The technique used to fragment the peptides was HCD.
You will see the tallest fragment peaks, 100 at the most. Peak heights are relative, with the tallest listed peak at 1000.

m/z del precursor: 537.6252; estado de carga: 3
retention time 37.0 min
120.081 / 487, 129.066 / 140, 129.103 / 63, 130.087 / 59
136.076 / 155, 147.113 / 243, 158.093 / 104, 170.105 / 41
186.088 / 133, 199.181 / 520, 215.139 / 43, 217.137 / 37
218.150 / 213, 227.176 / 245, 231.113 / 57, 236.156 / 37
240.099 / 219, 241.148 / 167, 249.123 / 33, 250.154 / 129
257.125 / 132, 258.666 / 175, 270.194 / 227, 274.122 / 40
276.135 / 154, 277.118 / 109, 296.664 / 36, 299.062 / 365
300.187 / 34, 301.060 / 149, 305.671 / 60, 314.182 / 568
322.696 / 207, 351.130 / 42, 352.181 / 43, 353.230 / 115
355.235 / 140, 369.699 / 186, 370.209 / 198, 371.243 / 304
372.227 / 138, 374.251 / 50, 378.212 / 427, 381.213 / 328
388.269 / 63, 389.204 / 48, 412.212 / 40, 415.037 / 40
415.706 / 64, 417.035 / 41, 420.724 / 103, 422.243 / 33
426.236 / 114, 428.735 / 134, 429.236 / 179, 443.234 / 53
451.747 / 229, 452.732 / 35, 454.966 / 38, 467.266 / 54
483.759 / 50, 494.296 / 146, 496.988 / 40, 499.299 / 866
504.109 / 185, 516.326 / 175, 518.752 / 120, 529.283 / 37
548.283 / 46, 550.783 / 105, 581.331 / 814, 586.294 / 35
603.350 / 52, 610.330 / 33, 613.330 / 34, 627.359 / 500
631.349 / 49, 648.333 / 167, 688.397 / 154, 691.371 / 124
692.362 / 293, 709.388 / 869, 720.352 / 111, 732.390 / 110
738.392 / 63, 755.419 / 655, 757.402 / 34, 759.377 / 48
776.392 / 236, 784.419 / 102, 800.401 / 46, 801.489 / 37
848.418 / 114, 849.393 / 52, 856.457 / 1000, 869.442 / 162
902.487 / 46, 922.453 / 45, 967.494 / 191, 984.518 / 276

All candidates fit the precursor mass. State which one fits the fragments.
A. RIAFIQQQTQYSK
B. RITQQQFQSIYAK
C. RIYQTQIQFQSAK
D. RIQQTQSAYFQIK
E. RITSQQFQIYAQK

B, sequence RITQQQFQSIYAK. b and y ions with a match: 2 for A, 19 for B, 3 for C, 9 for D and 3 for E.

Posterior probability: 0.99
Annotated peaks: 120.081: F immonium, 129.103: y1-H2O, 130.087: y1-NH3, 136.076: Y immonium, 147.113: y1, 215.139: internal-IT, 218.150: y2, 241.148: b4-H2O++, 250.154: b4++, 257.125: internal-QQ, 270.194: b2, 276.135: internal-QF, 305.671: b5-NH3++, 314.182: b5++, 353.230: b3-H2O, 369.699: b6-NH3++, 371.243: b3, 378.212: b6++, 381.213: y3, 428.735: y7++, 443.234: b7-NH3++, 451.747: b7++, 483.759: y8-H2O++, 494.296: y4, 499.299: b4, 548.283: y9-NH3++, 550.783: b9-NH3++, 581.331: y5, 610.330: b5-NH3, 627.359: b5, 692.362: y6-NH3, 709.388: y6, 738.392: b6-NH3, 755.419: b6, 856.457: y7, 902.487: b7, 967.494: y8-NH3, 984.518: y8